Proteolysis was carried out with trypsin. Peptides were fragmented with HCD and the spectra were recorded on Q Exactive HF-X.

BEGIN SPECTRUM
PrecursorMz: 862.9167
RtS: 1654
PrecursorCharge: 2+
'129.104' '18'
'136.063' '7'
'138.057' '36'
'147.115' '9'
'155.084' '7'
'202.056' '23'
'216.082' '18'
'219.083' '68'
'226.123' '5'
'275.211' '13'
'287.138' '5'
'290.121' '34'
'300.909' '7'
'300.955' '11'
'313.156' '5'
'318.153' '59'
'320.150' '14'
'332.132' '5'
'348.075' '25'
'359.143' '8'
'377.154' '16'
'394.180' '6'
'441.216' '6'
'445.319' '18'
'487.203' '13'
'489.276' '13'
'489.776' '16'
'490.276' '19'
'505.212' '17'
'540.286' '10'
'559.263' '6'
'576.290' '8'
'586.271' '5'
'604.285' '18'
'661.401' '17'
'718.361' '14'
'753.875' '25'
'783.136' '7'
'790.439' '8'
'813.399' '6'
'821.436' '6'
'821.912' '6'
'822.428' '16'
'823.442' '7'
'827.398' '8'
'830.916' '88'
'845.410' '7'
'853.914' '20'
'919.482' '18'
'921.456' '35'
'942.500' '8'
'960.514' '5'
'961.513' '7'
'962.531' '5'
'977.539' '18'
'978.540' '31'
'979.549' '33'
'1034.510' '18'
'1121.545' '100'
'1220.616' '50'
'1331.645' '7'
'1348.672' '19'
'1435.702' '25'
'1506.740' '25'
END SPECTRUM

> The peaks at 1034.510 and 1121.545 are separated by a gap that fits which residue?
Peak-to-peak difference 87.035; matches serine (S), residue mass 87.032.

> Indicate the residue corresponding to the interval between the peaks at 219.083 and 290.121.
For a gap of 71.038, the match is alanine (A), with residue mass 71.037.

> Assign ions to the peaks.
147.115 = y1; 275.211 = y2; 445.319 = y4; 661.401 = y6; 790.439 = y7; 919.482 = y8; 1034.510 = y9; 1121.545 = y10; 1220.616 = y11; 1348.672 = y12; 1435.702 = y13; 718.361 = y13++; 1506.740 = y14; 753.875 = y14++; 827.398 = y15++; 219.083 = b2; 290.121 = b3; 377.154 = b4; 505.212 = b5; 604.285 = b6; 129.104 = y1-H2O; 1331.645 = y12-NH3; 155.084 = b2-CH4SO; 226.123 = b3-CH4SO; 313.156 = b4-CH4SO; 359.143 = b4-H2O; 441.216 = b5-CH4SO; 487.203 = b5-H2O; 540.286 = b6-CH4SO; 586.271 = b6-H2O; 576.290 = a6; 830.916 = p-CH4SO++; 853.914 = p-H2O++; 287.138 = internal ASQ

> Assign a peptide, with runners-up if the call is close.
AM[+15.9949]ASQVSDEESEGLKK (prob. 0.99)

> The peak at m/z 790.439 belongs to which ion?
m/z 790.439 is labelled y7, which refers to the last 7 residues (ESEGLKK), charge 1+.

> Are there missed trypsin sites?
Missed sites: 1, after K15.

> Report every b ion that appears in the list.
b2, b3, b4, b5 and b6.